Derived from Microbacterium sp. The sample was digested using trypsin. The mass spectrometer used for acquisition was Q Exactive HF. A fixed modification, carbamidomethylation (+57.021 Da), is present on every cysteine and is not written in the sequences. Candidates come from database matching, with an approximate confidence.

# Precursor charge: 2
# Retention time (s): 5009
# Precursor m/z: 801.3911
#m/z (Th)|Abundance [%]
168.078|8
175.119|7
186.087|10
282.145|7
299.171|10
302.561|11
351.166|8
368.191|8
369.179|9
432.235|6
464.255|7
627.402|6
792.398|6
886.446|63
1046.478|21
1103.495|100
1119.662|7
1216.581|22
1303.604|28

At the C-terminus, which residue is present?
That is arginine (R).

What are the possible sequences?
#1 QGLSIGCPEEVAWR, probability 99%

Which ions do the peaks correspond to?
1103.50: y9
886.45: y7
1303.60: y11
1216.58: y10
1046.48: y8
299.17: b3
186.09: b2
369.18: b4-NH3
168.08: b2-H2O
368.19: b4-H2O
282.15: b3-NH3
175.12: y1
432.24: y3

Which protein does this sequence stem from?
Glucose-1-phosphate thymidylyltransferase (MTE01_03420, A0A4Y3QHE6, Microbacterium testaceum), residues 243 to 256 (shared; other genes: 3).

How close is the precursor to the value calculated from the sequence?
The calculated m/z equals 801.3907; accordingly, the error equals +0.5 ppm.

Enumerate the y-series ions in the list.
y1, y3, y7, y8, y9, y10 and y11.